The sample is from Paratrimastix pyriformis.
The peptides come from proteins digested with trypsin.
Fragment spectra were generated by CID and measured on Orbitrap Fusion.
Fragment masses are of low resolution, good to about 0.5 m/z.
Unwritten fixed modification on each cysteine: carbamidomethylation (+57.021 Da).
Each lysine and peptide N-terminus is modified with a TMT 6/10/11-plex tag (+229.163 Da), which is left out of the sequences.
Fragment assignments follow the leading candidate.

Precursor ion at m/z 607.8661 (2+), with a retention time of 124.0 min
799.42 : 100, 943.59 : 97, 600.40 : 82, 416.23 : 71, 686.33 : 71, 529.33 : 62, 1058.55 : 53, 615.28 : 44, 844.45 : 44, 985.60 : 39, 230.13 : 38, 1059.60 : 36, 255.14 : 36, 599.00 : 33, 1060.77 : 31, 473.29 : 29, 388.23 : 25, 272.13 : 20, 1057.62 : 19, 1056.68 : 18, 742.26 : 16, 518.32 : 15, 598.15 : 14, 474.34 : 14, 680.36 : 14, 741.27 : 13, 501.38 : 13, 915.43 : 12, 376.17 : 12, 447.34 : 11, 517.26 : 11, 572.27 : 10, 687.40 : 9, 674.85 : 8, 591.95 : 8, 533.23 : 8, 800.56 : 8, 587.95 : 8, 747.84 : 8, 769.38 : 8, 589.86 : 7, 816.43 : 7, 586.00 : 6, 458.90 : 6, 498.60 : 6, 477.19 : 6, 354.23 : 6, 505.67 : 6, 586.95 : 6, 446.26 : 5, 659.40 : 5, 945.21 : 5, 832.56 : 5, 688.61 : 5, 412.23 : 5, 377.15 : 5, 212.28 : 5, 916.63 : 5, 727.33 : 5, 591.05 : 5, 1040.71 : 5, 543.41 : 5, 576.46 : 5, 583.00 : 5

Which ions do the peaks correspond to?
799.42: y7; 943.59: b6; 600.40: b3; 416.23: b1; 686.33: y6; 529.33: b2; 615.28: y5; 844.45: b5; 255.14: y2-NH3; 599.00: parent-H2O++; 388.23: a1; 272.13: y2; 518.32: y4; 501.38: a2; 572.27: a3; 687.40: y6 isotope; 800.56: y7 isotope; 816.43: a5; 354.23: y3-NH3; 1040.71: b7

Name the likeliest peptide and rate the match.
WLAPFVPR
How sure: firm

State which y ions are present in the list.
y2, y4, y5, y6 and y7.

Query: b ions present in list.
b1, b2, b3, b5, b6 and b7.

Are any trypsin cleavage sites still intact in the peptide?
None present.

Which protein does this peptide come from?
Secreted protein (PAPYR_9794, A0ABQ8UER6), residues 62 to 69.